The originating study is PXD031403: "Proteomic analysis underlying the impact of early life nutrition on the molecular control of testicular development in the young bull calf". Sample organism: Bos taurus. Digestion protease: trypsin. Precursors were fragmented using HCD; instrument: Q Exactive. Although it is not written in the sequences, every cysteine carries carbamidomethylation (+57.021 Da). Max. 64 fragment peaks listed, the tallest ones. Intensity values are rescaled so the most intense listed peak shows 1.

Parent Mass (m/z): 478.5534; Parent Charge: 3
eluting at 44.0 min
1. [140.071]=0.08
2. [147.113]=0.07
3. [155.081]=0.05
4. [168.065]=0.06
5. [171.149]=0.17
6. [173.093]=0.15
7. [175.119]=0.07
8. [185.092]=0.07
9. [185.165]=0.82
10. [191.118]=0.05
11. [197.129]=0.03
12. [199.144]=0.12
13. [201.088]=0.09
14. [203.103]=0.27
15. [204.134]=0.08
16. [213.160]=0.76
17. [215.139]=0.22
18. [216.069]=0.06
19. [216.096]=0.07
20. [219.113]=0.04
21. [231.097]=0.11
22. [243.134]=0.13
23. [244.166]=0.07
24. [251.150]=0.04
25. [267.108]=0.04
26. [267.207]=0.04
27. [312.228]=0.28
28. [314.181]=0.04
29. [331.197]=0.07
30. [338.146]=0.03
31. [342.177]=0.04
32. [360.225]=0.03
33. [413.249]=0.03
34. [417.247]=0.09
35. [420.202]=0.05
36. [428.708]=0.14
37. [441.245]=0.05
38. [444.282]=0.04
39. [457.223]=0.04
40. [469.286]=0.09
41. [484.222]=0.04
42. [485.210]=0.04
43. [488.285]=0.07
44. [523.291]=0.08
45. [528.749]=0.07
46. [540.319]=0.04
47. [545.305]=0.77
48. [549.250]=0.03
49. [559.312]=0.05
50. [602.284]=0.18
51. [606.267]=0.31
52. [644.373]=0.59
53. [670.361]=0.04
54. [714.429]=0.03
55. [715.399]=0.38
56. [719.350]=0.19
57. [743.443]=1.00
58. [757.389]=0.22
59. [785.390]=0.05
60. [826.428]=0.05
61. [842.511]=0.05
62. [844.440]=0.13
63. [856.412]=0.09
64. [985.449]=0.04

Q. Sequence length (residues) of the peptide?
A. Its length is 12 residues.

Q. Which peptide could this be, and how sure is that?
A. TEFAEHLGEMNR
Probability correct: 99%

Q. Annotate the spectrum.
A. 606.267: y5 | 203.103: a2 | 719.350: y6 | 602.284: y10^2 | 428.708: y7^2 | 231.097: b2 | 856.412: y7 | 175.119: y1 | 528.749: y9^2 | 420.202: y3 | 484.222: y8-H2O^2 | 985.449: y8 | 549.250: y4

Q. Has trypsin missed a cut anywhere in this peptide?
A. There are none.

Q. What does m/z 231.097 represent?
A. The ion b2 accounts for m/z 231.097: the first 2 residues (TE), charge 1+.

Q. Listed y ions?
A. y1, y3, y4, y5, y6, y7, y8, y9 and y10.